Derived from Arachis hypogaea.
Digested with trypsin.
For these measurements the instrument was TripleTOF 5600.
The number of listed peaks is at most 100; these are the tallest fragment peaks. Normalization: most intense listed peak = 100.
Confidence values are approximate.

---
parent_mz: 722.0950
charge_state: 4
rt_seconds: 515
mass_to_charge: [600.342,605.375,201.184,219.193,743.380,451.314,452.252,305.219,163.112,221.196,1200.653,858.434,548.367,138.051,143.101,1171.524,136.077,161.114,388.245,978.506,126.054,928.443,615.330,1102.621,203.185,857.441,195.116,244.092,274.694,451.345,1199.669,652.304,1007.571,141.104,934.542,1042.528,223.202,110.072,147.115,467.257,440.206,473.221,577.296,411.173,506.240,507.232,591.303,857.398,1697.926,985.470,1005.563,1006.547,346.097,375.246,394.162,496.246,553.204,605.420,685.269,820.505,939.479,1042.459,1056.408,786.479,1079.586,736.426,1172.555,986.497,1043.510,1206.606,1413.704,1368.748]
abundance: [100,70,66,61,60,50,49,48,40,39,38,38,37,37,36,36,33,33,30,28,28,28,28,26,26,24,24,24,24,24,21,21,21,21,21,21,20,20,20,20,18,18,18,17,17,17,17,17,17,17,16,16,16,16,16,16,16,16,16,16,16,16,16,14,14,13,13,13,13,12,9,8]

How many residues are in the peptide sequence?
Length: 25 residues.

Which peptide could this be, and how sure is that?
(+304.21)-M(+15.99)YQGGAGGEVDDDAPPAGGSGAGPK(+304.21)
Probability correct: 0.99

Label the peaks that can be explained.
y1 at 451.314 | y2 at 548.367 | y2++ at 274.694 | y8 at 934.542 | y9 at 1005.563 | y10 at 1102.621 | y11 at 1199.669 | y11++ at 600.342 | y21++ at 1043.510 | b1 at 452.252 | b3 at 743.380 | b5 at 857.398 | b6 at 928.443 | b7 at 985.470 | b9 at 1171.524 | b10-CH4SO at 1206.606 | int GGE at 244.092 | immonium Y at 136.077

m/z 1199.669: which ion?
m/z 1199.669 is y11: the last 11 residues (PPAGGSGAGPK), charge 1+.

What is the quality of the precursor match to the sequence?
The calculated m/z comes out at 722.1012, for an error of -8.6 ppm.

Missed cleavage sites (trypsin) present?
No site was missed.